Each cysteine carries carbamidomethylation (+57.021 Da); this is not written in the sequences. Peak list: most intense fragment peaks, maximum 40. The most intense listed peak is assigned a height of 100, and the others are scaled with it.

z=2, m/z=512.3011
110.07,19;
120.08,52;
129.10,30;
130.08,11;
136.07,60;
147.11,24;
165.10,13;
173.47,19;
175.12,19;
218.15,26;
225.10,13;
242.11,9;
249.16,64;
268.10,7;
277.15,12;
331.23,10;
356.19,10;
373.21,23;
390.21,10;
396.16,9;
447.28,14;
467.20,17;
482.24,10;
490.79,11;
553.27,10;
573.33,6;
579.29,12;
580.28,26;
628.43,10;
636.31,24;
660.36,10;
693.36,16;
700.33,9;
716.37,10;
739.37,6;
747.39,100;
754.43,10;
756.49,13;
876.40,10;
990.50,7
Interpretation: (carb)-SHQAIIIAK (confidence 90%)
Formula: C45H78N14O13 | Calculated mass: 1022.5873 Da | Mass error: +0.4 ppm | Bond coverage: 8 of 8 | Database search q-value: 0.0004 | Precursor neutral mass: 1022.588 Da | Stretches of unproven order: none
Identified fragments:
imm. H	110.07
y1-H2O	129.10
y1-NH3	130.08
y1	147.11
y2	218.15
b4-H2O^2+	225.10
b2	268.10
y3	331.23
b3	396.16
y8^2+	447.28
b4	467.20
b5	580.28
y6	628.43
b6	693.36
y7	756.49

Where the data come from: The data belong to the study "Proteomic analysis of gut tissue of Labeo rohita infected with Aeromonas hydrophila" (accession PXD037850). Sample species: Labeo rohita. Experimental condition: material: intestine tissue; treatment: vehicle (PBS injection); time: 48 hours post infection. Protease: trypsin. Data were collected with HCD fragmentation on Orbitrap Fusion.